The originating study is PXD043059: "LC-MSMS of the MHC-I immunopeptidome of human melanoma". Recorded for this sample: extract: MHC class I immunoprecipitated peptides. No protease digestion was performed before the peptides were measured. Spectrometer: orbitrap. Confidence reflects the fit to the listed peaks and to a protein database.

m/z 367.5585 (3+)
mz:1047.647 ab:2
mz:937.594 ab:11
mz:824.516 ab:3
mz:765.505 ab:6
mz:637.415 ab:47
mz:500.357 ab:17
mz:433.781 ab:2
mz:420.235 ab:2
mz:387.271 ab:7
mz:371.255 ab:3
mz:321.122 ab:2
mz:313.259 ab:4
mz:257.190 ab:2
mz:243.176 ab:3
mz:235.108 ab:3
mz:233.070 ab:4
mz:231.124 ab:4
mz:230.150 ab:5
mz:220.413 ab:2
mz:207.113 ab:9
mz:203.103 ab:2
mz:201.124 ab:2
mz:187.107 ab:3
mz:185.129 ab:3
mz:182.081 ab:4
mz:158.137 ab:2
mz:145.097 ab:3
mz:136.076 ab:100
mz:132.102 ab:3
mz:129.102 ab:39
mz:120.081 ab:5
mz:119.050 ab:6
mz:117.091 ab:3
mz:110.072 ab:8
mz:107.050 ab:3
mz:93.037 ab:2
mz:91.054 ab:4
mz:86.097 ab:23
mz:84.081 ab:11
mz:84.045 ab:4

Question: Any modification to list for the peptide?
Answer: No, there is none to report.

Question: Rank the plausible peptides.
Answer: YATKHLRVL
Match confidence: confident

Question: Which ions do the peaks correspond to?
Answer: 132.10 = y1 +L, 387.27 = y3 +RV, 500.36 = y4 +L, 637.42 = y5 +H, 765.51 = y6 +K, 433.78 = y7++ +T, 937.59 = y8 +A, 235.11 = b2 +YA, 207.11 = a2, 230.15 = int TK, 84.08 = immonium K-NH3, 86.10 = immonium L/I, 110.07 = immonium H, 136.08 = immonium Y

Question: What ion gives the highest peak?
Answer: m/z 136.076, ion immonium Y, the immonium ion of tyrosine.